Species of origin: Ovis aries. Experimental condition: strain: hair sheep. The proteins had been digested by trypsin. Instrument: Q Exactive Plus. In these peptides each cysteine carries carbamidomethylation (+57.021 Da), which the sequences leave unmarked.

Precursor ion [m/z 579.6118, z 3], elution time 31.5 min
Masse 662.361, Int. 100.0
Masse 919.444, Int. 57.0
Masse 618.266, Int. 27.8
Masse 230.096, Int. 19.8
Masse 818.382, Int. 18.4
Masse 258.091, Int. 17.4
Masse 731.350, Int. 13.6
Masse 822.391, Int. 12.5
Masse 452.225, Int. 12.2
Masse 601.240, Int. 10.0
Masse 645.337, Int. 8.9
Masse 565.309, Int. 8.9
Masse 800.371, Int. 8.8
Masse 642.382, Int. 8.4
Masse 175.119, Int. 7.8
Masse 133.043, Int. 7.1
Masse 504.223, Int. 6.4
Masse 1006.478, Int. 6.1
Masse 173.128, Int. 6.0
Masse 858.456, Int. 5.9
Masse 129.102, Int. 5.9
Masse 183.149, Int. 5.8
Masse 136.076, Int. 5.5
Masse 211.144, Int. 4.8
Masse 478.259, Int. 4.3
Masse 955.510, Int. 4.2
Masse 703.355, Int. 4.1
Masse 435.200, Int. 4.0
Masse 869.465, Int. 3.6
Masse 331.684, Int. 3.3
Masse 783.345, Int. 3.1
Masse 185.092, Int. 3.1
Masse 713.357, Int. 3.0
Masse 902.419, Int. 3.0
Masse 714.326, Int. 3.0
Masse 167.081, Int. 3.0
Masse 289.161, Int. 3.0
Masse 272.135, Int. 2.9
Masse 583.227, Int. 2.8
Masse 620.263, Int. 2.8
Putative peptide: KGGTCNLSPCPLYNR
Probability: 0.99
Other possibilities: none
PTMs: only the fixed ones
Chemical formula: C72H117N23O23S2
Mass error: +0.1 ppm
Explained intensity: 89%
Bond coverage: 10 of 14
Observed mass: 1735.814 Da
Order taken from the database: K1-C5
Assigned peaks: 662.361 (y5), 919.444 (y7), 618.266 (b6), 230.096 (int PC-CO), 818.382 (b8), 258.091 (int PC), 731.350 (b7), 822.391 (y6), 452.225 (y3), 601.240 (b6-NH3), 645.337 (y5-NH3), 565.309 (y4), 800.371 (b8-H2O), 175.119 (y1), 133.043 (immonium C(cam)), 504.223 (b5), 1006.478 (y8), 183.149 (int PL-CO), 136.076 (immonium Y), 211.144 (int PL), 703.355 (a7), 435.200 (y3-NH3), 331.684 (y5^2), 185.092 (int SP), 902.419 (y7-NH3), 714.326 (b7-NH3), 167.081 (int SP-H2O), 289.161 (y2), 272.135 (y2-NH3)